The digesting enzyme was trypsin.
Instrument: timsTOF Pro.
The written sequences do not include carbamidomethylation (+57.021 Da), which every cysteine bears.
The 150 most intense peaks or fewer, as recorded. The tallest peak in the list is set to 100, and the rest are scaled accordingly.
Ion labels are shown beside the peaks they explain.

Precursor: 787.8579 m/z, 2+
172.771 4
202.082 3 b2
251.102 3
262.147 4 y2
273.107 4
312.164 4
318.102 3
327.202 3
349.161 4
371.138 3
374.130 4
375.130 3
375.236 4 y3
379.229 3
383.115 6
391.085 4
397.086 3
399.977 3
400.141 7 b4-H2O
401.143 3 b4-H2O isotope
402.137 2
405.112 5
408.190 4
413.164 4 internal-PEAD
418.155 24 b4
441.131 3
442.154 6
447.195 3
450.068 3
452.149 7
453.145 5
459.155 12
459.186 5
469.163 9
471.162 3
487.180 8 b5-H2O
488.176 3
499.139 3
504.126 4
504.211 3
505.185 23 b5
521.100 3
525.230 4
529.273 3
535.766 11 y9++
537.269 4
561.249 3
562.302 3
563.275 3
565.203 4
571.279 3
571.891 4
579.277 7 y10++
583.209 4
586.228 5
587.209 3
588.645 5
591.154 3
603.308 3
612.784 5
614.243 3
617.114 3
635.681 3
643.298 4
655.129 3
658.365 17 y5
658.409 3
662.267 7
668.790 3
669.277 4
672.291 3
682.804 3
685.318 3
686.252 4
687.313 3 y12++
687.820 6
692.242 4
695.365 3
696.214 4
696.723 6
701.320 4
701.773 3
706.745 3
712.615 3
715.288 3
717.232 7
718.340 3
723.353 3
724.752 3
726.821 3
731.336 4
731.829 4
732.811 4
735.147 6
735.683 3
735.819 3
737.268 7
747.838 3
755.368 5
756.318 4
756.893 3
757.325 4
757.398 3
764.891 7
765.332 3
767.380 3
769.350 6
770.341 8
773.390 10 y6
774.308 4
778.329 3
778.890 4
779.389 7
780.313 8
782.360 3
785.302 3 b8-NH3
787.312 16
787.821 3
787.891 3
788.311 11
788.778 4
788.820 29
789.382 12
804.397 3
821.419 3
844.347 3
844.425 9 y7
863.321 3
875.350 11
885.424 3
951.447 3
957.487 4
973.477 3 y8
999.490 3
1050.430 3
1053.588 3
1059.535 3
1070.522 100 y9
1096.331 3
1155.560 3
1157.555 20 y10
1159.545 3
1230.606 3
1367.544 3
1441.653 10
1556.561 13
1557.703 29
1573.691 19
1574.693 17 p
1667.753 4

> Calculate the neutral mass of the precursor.
The value is 1573.701 Da, the product of (m/z − 1.00728) and 2.

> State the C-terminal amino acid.
Arginine, written R.

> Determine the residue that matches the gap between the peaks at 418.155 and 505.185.
For a gap of 87.030, the match is serine (S), with residue mass 87.032.

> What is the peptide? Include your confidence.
{"NSDTSPEADPWISR": "99%"}

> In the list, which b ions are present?
b2, b4 and b5.

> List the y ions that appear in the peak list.
y2, y3, y5, y6, y7, y8, y9, y10 and y12.

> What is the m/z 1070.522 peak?
Identity of m/z 1070.522: y9 - the last 9 residues (PEADPWISR), charge 1+.

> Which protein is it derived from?
Semaphorin-7A isoform X1 (LOC113066988, A0A6P6MEH1, Carassius auratus), residues 232 to 245 (not unique: other genes encoding it, 16).